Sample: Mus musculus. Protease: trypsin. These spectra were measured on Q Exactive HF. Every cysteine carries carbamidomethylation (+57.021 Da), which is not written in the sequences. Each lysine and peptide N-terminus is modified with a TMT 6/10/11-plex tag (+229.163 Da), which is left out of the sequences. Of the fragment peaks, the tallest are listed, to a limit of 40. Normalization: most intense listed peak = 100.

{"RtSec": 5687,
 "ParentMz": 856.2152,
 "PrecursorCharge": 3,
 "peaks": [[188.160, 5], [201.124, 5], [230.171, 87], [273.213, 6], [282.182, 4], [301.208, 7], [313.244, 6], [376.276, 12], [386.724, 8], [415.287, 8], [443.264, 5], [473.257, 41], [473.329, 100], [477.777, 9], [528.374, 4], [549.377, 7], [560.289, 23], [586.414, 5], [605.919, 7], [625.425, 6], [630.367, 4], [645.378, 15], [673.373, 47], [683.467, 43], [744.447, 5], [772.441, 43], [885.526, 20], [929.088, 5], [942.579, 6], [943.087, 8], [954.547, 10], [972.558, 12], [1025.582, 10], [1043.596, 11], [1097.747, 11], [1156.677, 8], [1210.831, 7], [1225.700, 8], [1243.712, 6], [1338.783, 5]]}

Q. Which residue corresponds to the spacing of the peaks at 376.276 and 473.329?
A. The match is proline (P): gap 97.053, residue mass 97.053.

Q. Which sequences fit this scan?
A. AGDSIVLSAISILGKPLPK
Conf.: 99%

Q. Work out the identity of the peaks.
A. y1 = 376.28; y2 = 473.33; y3 = 586.41; y4 = 683.47; y6 = 1097.75; y6++ = 549.38; y7 = 1210.83; y7++ = 605.92; b1 = 301.21; b3 = 473.26; b4 = 560.29; b5 = 673.37; b6 = 772.44; b7 = 885.53; b8 = 972.56; b9 = 1043.60; b10 = 1156.68; b11 = 1243.71; b15++ = 942.58; b8-H2O = 954.55; b9-H2O = 1025.58; b11-H2O = 1225.70; b12-H2O = 1338.78; a1 = 273.21; a5 = 645.38; a6 = 744.45; int. SI = 201.12; int. GK = 415.29; int. LGK = 528.37; int. LGKP = 625.43; intact tag = 230.17; b15++ isotope = 943.09

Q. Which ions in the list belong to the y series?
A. y1, y2, y3, y4, y6 and y7.

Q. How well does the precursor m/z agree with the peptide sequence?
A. Compared with the calculated m/z (856.2099), the error amounts to +6.2 ppm.

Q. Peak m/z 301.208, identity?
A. You are looking at b1 at m/z 301.208, which corresponds to the first residue (A), charge 1+.

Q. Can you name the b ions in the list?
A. b1, b3, b4, b5, b6, b7, b8, b9, b10, b11 and b15.